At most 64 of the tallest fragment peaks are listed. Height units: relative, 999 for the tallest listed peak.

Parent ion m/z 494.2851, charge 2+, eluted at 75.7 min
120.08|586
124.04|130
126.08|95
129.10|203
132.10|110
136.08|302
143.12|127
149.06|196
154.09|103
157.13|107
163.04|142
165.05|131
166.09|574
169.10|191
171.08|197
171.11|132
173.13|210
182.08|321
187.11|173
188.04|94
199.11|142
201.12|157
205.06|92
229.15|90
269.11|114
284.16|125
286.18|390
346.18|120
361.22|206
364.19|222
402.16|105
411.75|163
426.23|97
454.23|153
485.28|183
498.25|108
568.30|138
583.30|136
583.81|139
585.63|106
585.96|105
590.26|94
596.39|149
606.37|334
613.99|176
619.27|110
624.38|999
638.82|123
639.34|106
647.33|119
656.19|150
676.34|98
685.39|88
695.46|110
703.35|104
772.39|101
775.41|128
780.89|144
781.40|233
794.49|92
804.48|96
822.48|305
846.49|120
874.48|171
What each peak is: 624.38 b6; 120.08 Imm-F; 166.09 y1; 606.37 b6-18; 822.48 b8; 364.19 y3; 361.22 b7^2; 485.28 precursor-18^2; 411.75 b8^2; 596.39 a6; 171.11 b2; 143.12 a2; 346.18 y3-18; 804.48 b8-18; 794.49 a8
Best match: GLRLPSPTF, 0.98
Mods: none | Formula: C46H74N12O12 | Calculated monoisotopic mass: 986.5549 Da | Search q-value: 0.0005 | Taxon: Homo sapiens | Observed mass: 986.556 Da | Stretches of unproven order: G1-L2, R3-S6

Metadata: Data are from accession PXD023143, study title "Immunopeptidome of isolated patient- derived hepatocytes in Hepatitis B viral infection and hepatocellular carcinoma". The specimen is from Homo sapiens. Sample details: extract: HLA-I bound peptides (immunoprecipitation). Prep note: protease digestion skipped. Spectra from Orbitrap Fusion Lumos, fragmentation method HCD.